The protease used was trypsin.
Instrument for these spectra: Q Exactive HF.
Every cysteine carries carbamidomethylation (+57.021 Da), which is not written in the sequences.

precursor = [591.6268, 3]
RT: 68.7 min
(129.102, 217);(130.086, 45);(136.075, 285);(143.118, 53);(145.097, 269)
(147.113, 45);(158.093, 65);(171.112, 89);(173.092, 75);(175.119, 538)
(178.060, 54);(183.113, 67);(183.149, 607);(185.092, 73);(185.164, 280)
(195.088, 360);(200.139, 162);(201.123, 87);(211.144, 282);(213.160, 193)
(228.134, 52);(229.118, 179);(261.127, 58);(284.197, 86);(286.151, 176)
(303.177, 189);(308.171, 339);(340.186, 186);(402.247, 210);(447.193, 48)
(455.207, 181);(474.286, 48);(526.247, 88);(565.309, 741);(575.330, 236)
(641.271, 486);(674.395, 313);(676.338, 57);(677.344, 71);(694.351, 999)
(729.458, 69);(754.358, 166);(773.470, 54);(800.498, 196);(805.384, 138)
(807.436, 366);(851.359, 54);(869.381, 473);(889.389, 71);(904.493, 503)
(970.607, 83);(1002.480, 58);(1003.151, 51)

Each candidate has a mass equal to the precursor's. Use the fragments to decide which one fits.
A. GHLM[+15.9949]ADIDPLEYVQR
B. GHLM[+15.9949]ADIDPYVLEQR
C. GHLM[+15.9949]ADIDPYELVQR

A
b and y ions with a match: 14 for A, 11 for B and 12 for C.

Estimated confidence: 99%
Annotated peaks: 136.075 Imm-Y; 158.093 y1-NH3; 175.119 y1; 183.149 PL-CO internal; 195.088 b2; 200.139 VQ-CO internal; 201.123 DI-CO internal; 211.144 PL internal; 228.134 VQ internal; 229.118 DI internal; 261.127 LM[+15.9949] internal; 286.151 y2-NH3; 303.177 y2; 308.171 b3; 340.186 PLE internal; 402.247 y3; 447.193 LM[+15.9949]AD internal; 455.207 b4; 526.247 b5; 565.309 y4; 641.271 b6; 676.338 y5-H2O; 694.351 y5; 754.358 b7; 805.384 b8-CH4SO; 807.436 y6; 869.381 b8; 904.493 y7; 1002.480 y8-NH3